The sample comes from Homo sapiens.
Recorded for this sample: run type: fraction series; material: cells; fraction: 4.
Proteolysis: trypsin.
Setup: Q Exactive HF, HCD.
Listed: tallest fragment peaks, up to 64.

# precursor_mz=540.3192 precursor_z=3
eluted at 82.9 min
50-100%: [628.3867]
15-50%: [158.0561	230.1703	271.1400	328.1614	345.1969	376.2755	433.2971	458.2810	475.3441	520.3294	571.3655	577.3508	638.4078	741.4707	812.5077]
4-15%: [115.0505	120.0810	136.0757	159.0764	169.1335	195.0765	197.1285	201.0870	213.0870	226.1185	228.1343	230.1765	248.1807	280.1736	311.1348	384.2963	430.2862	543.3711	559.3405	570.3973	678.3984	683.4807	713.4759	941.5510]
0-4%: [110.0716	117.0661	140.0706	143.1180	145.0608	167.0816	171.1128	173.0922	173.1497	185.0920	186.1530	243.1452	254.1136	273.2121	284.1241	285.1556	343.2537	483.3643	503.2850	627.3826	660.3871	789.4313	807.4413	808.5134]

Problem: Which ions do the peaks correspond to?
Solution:
b4	628.3867
b5	741.4707
y1	376.2755
y4	577.3508
cleaved tag	230.1703
y2	433.2971
b2	458.2810
b1	345.1969
y3	520.3294
b3	571.3655
b6	812.5077
a2	430.2862
y5	678.3984
a5	713.4759
int. AE	201.0870
y4-H2O	559.3405
y4-H2O^2	280.1736
b7	941.5510
int. TG	159.0764
a3	543.3711
y6-H2O	789.4313
int. IG-CO	143.1180
int. AE-CO	173.0922
y5-H2O	660.3871
int. GS	145.0608
int. IG	171.1128
int. GS-CO	117.0661
y6	807.4413

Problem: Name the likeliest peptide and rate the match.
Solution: [+229.1629]-DIIGLAETGSGK[+229.1629], 0.99

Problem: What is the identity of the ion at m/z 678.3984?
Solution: The ion observed at m/z 678.3984 is y5. It represents the last 5 residues (TGSGK), charge 1+.

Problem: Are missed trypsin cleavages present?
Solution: None present.

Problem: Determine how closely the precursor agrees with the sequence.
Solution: Calculated m/z 540.3187 implies an error of +0.9 ppm.

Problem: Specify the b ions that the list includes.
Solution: b1, b2, b3, b4, b5, b6 and b7.